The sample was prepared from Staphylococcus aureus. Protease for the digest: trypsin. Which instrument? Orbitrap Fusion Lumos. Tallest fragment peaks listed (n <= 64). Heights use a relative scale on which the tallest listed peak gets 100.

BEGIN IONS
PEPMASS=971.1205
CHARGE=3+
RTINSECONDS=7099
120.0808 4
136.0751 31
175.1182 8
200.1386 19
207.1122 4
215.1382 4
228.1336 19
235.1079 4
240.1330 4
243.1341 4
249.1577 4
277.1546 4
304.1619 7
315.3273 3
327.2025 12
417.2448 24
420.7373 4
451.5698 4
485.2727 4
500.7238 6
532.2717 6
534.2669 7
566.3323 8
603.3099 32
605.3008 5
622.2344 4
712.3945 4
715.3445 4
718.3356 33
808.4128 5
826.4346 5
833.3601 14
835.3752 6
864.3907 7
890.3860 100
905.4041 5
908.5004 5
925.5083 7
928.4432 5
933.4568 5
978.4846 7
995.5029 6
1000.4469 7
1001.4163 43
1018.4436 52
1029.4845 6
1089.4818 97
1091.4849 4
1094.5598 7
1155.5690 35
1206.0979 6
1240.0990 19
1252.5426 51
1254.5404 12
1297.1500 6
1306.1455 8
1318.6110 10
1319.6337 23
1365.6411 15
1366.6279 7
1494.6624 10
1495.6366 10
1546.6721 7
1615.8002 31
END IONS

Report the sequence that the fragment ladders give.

Precursor neutral mass is 2910.340 Da (m/z 971.1205, charge state 3+).

Reading the y ions from the C-terminus, with water plus a proton (19.018) as the start:
y1 175.1182: +156.1004 = R
y2 304.1619: +129.0437 = E
y3 417.2448: +113.0829 = L/I
y4 532.2717: +115.0269 = D
y5 603.3099: +71.0382 = A
y6 718.3356: +115.0257 = D
y7 833.3601: +115.0245 = D
y8 890.3860: +57.0259 = G
y9 1018.4436: +128.0576 = Q
y10 1089.4818: +71.0382 = A
y11 1252.5426: +163.0608 = Y
y12 1365.6411: +113.0985 = L/I
Between the last y ion and the whole peptide (MH+): 1545.71 = a gap, left open

b-ion ladder, read starting at the N-terminus, from a single proton (1.007):
b2 228.1336: +227.1263 = perhaps A + R, or L/I + N, or Q + V (order unknown)
b3 327.2025: +99.0689 = V
b5 485.2727: +158.0702 = perhaps A + S, or G + T (order unknown)
b7 712.3945: +227.1218 = perhaps A + R, or L/I + N, or Q + V (order unknown)
b8 826.4346: +114.0401 = N
b9 925.5083: +99.0737 = V
b11 1155.5690: +230.0607 = perhaps D + D

Given the precursor mass, the b ion at 1155.5690 and the y ion at 1365.6411 break bonds that are 391.14 apart: a gap, left open

These singly charged ions give only part of the sequence: [gap 227.1263]V[gap 158.0702][gap 227.1218]NV[gap 230.0607][gap 391.14]LYAQGDDADLER. I and L are not distinguished.

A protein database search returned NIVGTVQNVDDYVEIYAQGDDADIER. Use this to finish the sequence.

NI weighs 227.127, for the gap of 227.1263.
GT weighs 158.069, for the gap of 158.0702.
VQ weighs 227.127, for the gap of 227.1218.
DD weighs 230.054, for the gap of 230.0607.
YVE weighs 391.174, for the gap of 391.14.
Its calculated mass is 2910.352 Da, and the precursor gives 2910.340.

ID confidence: 90%
Matched peaks: 175.1182 = y1+ | 304.1619 = y2+ | 417.2448 = y3+ | 532.2717 = y4+ | 603.3099 = y5+ | 718.3356 = y6+ | 833.3601 = y7+ | 890.3860 = y8+ | 1018.4436 = y9+ | 1089.4818 = y10+ | 1252.5426 = y11+ | 1365.6411 = y12+ | 1494.6624 = y13+ | 228.1336 = b2+ | 327.2025 = b3+ | 485.2727 = b5+ | 712.3945 = b7+ | 826.4346 = b8+ | 925.5083 = b9+ | 1155.5690 = b11+ | 1318.6110 = b12+ | 1000.4469 = y9-H2O+ | 1001.4163 = y9-NH3+ | 500.7238 = y9-H2O++ | 1091.4849 = y19-H2O++ | 566.3323 = b6-H2O+ | 200.1386 = a2+ | 207.1122 = internal YA-CO | 215.1382 = internal EI-CO | 235.1079 = internal YA | 243.1341 = internal EI | 249.1577 = internal IY-CO | 277.1546 = internal IY | 136.0751 = imm(Y)